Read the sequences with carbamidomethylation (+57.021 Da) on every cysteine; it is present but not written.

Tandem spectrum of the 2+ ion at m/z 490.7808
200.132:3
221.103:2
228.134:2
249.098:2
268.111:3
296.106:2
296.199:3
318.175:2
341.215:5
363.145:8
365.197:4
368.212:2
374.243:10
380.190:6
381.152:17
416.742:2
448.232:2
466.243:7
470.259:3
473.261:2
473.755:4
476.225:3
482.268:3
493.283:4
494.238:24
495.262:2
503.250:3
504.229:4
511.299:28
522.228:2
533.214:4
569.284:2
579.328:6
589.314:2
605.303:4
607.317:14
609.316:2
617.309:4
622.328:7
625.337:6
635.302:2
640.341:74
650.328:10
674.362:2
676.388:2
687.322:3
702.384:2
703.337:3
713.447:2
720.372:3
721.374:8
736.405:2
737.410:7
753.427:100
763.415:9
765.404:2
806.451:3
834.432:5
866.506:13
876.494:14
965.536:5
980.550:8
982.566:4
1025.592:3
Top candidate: NLIEHNLK [firm]
Modified residues: none
Formula: C43H73N13O13
Calculated monoisotopic mass: 979.5451 Da
Mass error: +2.0 ppm
Share of listed intensity explained: 68%
Bond coverage: 7 of 7
Stretches of unproven order: none
Interpreted peaks: y3 = 374.24 | y4 = 511.30 | y5 = 640.34 | y6 = 753.43 | y7 = 866.51 | b2 = 228.13 | b3 = 341.22 | b4 = 470.26 | b5 = 607.32 | b6 = 721.37 | b7 = 834.43 | y5-H2O = 622.33 | y6-NH3 = 736.41 | y6-H2O^2+ = 368.21 | b5-H2O = 589.31 | a5 = 579.33 | a7 = 806.45 | prec-NH3^2+ = 482.27 | prec = 980.55 | int. IEH = 380.19 | int. EHN = 381.15 | int. IEHN = 494.24

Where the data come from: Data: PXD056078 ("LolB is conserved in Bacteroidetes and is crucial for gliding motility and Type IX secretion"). Species: Flavobacterium johnsoniae. Proteolysis was carried out with trypsin. Spectrometer: timsTOF Pro.